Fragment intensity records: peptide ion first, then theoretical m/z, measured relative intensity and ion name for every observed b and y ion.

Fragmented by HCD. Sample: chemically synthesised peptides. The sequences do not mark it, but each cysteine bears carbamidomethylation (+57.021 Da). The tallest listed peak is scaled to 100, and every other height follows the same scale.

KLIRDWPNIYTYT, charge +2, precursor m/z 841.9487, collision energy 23
120.066 [3] (y1),
242.186 [2] (b2),
283.129 [26] (y2),
355.270 [2] (b3),
384.177 [10] (y3),
511.371 [3] (b4),
512.290 [5] (b8(2+)),
547.240 [18] (y4),
568.832 [25] (b9(2+)),
626.398 [11] (b5),
650.364 [45] (b10(2+)),
660.324 [2] (y5),
700.888 [100] (b11(2+)),
782.420 [79] (b12(2+)),
812.478 [21] (b6),
871.420 [11] (y7),
909.531 [2] (b7),
1023.573 [6] (b8),
1057.499 [7] (y8),
1136.657 [29] (b9),
1299.721 [15] (b10),
1400.769 [5] (b11)

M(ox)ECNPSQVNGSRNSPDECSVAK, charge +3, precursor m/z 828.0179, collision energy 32
147.113 [5] (y1),
218.150 [10] (y2),
277.085 [19] (b2),
404.250 [5] (y4),
437.116 [18] (b3),
551.159 [7] (b4),
564.281 [5] (y5),
693.324 [9] (y6),
703.820 [7] (y13(2+)),
760.842 [21] (y14(2+)),
808.351 [6] (y7),
810.376 [24] (y15(2+)),
874.405 [7] (y16(2+)),
905.403 [5] (y8),
917.921 [22] (y17(2+)),
966.447 [100] (y18(2+)),
992.435 [3] (y9),
1023.469 [30] (y19(2+)),
1103.484 [23] (y20(2+)),
1168.005 [3] (y21(2+))

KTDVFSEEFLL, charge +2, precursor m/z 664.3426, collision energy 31
132.102 [33] (y1),
245.186 [38] (y2),
345.177 [4] (b3),
392.254 [2] (y3),
444.245 [11] (b4),
468.719 [6] (b8(2+)),
591.314 [15] (b5),
678.346 [5] (b6),
807.388 [19] (b7),
936.431 [82] (b8),
1083.499 [100] (b9),
1196.583 [18] (b10)

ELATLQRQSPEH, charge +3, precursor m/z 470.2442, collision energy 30
156.077 [76] (y1),
243.134 [8] (b2),
285.119 [3] (y2),
377.186 [17] (y6(2+)),
382.172 [20] (y3),
441.215 [52] (y7(2+)),
469.204 [7] (y4),
470.764 [7] (b8(2+)),
497.757 [82] (y8(2+)),
548.281 [81] (y9(2+)),
583.799 [100] (y10(2+)),
597.263 [2] (y5),
640.341 [6] (y11(2+)),
753.364 [4] (y6),
881.422 [5] (y7),
994.506 [3] (y8)

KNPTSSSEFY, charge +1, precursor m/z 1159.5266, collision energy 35
182.081 [9] (y1),
243.145 [41] (b2),
329.150 [32] (y2),
340.198 [9] (b3),
441.246 [28] (b4),
458.192 [4] (y3),
528.278 [21] (b5),
545.224 [5] (y4),
615.310 [18] (b6),
632.256 [4] (y5),
702.342 [16] (b7),
719.288 [5] (y6),
820.336 [3] (y7),
831.384 [43] (b8),
917.389 [100] (y8),
978.453 [27] (b9),
1031.432 [6] (y9)

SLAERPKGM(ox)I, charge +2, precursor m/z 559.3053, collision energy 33
201.123 [61] (b2),
272.160 [44] (b3),
359.207 [54] (y6(2+)),
401.203 [7] (b4),
423.729 [2] (y7(2+)),
459.247 [23] (y8(2+)),
515.789 [6] (y9(2+)),
717.408 [100] (y6),
782.452 [13] (b7),
846.450 [14] (y7),
917.487 [26] (y8)

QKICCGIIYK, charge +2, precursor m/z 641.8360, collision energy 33
147.113 [59] (y1),
257.161 [5] (b2),
310.176 [100] (y2),
370.245 [19] (b3),
423.260 [32] (y3),
513.759 [2] (y8(2+)),
530.276 [4] (b4),
536.344 [4] (y4),
577.807 [19] (y9(2+)),
593.366 [16] (y5),
747.328 [3] (b6),
753.396 [26] (y6),
860.412 [6] (b7),
913.427 [67] (y7),
973.496 [7] (b8),
1026.511 [66] (y8),
1136.559 [3] (b9),
1154.606 [2] (y9)

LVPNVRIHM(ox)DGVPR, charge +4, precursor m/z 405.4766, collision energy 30
175.119 [11] (y1),
213.160 [29] (b2),
272.172 [25] (y2),
345.666 [4] (y6(2+)),
371.240 [3] (y3),
414.195 [8] (y7(2+)),
428.262 [65] (y4),
437.231 [5] (y11(3+)),
469.582 [100] (y12(3+)),
543.289 [39] (y5),
548.788 [9] (y9(2+)),
598.322 [20] (y10(2+)),
655.343 [64] (y11(2+)),
690.324 [11] (y6),
703.870 [5] (y12(2+))

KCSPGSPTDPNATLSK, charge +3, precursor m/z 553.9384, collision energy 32
147.113 [8] (y1),
234.145 [17] (y2),
289.133 [5] (b2),
309.139 [2] (b6(2+)),
347.229 [8] (y3),
357.666 [5] (b7(2+)),
365.708 [49] (y7(2+)),
376.165 [12] (b3),
408.189 [3] (b8(2+)),
423.222 [4] (y8(2+)),
448.277 [11] (y4),
519.314 [12] (y5),
522.272 [24] (y10(2+)),
530.239 [14] (b5),
594.299 [2] (y12(2+)),
617.271 [58] (b6),
633.357 [17] (y6),
730.409 [100] (y7),
815.372 [4] (b8),
845.436 [26] (y8),
930.399 [13] (b9),
946.484 [16] (y9),
1043.537 [5] (y10)

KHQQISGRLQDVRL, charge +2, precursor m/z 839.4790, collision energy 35
266.161 [5] (b2),
288.203 [4] (y2),
387.271 [100] (y3),
394.220 [4] (b3),
502.298 [2] (y4),
635.362 [2] (b5),
706.902 [4] (y12(2+)),
773.932 [7] (b13(2+)),
775.432 [7] (y13(2+)),
1291.687 [45] (b11)

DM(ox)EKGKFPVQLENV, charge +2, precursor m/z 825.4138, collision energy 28
232.129 [60] (y2),
263.070 [40] (b2),
361.172 [20] (y3),
392.112 [30] (b3),
474.256 [20] (y4),
588.790 [30] (b10(2+)),
602.314 [20] (y5),
645.332 [50] (b11(2+)),
694.383 [10] (y12(2+)),
705.324 [20] (b6),
709.853 [100] (b12(2+)),
766.874 [80] (b13(2+)),
798.436 [50] (y7),
852.392 [70] (b7),
945.504 [20] (y8),
1048.513 [30] (b9),
1130.620 [40] (y10),
1176.572 [30] (b10),
1289.656 [20] (b11)

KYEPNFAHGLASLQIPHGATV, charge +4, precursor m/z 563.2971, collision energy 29
110.071 [12] (immonium H),
118.086 [60] (y1),
219.134 [15] (y2),
291.156 [3] (y6(2+)),
292.166 [3] (b2),
347.698 [3] (y7(2+)),
411.727 [3] (y8(2+)),
421.208 [14] (b3),
484.251 [16] (y5),
494.238 [30] (b8(2+)),
519.600 [3] (b14(3+)),
522.749 [24] (b9(2+)),
540.295 [4] (y16(3+)),
557.295 [11] (b15(3+)),
579.291 [30] (b10(2+)),
581.304 [93] (y6),
614.809 [52] (b11(2+)),
635.332 [8] (b17(3+)),
654.339 [16] (b18(3+)),
658.325 [100] (b12(2+)),
678.018 [38] (b19(3+)),
694.388 [39] (y7),
711.701 [47] (b20(3+)),
714.867 [41] (b13(2+)),
778.896 [70] (b14(2+)),
822.447 [10] (y8),
835.438 [14] (b15(2+)),
850.409 [11] (b7),
987.468 [5] (b8)

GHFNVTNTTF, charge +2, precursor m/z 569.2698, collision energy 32
166.086 [100] (y1),
195.088 [78] (b2),
267.134 [63] (y2),
328.661 [6] (b6(2+)),
342.156 [36] (b3),
385.683 [3] (b7(2+)),
436.206 [15] (b8(2+)),
456.199 [46] (b4),
482.225 [1] (y4),
555.267 [85] (b5),
656.315 [42] (b6),
770.358 [30] (b7),
871.406 [18] (b8),
972.453 [5] (b9)